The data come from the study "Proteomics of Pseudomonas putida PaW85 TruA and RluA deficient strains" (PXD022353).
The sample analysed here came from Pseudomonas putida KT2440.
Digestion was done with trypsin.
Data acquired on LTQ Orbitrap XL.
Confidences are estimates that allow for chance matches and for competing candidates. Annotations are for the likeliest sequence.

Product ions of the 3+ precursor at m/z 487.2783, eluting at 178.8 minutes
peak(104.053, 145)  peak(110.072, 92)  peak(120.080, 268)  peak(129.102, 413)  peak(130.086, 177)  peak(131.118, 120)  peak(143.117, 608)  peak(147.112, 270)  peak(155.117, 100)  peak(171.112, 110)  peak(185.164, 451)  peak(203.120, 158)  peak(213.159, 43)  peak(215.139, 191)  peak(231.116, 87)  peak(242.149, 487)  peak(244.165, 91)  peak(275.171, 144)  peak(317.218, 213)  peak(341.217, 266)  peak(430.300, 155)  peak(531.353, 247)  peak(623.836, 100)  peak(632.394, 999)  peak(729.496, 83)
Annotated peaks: y1 +K (147.112) | y3 +GI (317.218) | y4 +L (430.300) | y5 +T (531.353) | y6 +T (632.394) | b2 +IQ (242.149) | b3 +V (341.217) | y1-H2O (129.102) | y1-NH3 (130.086) | internal GL-CO (143.117) | internal GL (171.112) | internal VM-CO (203.120) | internal LT (215.139) | internal VM (231.116) | imm M (104.053)
Proposed sequence: IQVMADGLTTLGIK (99%)
Molecular formula: C64H114N16O20S | Calculated mass: 1458.8116 Da | Mass error: +1.0 ppm | Matched intensity: 75% | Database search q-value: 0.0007 | Protein match: 3-phosphoshikimate 1-carboxyvinyltransferase (aroA, Q88M05) | Location: 658-671 | Protein's organism: Pseudomonas putida | Observed mass: 1458.813 Da